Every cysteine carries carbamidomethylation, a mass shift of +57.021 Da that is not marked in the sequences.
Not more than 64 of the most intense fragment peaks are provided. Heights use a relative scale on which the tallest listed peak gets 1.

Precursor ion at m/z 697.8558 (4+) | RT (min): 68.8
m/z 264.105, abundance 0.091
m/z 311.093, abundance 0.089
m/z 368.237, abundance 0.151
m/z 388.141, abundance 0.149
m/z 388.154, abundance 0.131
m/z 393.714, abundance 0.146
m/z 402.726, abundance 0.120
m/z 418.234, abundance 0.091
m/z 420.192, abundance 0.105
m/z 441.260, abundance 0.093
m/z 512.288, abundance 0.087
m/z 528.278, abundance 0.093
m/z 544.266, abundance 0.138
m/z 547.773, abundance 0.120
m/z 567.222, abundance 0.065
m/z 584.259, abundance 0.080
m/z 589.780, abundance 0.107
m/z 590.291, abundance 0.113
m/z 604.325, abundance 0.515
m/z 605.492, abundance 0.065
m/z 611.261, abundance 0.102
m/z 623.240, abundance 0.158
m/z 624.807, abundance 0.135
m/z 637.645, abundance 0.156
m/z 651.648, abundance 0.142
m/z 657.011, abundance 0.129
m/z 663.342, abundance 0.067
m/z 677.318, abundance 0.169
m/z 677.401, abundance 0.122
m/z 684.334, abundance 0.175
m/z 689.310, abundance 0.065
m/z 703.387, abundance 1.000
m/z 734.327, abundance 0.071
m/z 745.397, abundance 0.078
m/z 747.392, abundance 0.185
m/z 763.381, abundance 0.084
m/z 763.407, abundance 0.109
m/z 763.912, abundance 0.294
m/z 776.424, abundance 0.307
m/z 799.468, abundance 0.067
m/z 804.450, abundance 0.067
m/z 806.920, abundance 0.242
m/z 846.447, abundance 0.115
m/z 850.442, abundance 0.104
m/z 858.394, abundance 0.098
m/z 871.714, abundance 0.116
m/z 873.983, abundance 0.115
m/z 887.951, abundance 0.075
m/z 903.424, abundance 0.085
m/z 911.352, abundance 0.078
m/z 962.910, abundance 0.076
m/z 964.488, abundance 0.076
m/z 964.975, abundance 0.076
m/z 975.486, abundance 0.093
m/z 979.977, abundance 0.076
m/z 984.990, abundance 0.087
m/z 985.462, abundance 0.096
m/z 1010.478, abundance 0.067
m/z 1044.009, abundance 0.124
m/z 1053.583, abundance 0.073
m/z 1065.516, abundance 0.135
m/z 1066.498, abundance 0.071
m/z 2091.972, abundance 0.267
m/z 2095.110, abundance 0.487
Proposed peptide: IRGGYGVTGNDSSPDFLYLSTIGN[Deamidated]KR (confidence 30%)
Precursor neutral mass: 2787.394 Da
Matched peaks:
y3: 418.234
y7: 776.424
y17 2+: 964.488
b6: 604.325
b7: 703.387
b8: 804.450
b8 2+: 402.726
b10: 975.486
b8-H2O 2+: 393.714

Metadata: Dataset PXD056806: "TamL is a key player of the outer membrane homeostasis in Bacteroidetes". Taxon: Flavobacterium johnsoniae. Conditions of this sample: medium: CYE medium. Enzyme used for proteolysis: trypsin. The mass spectrometer used for acquisition was timsTOF Pro.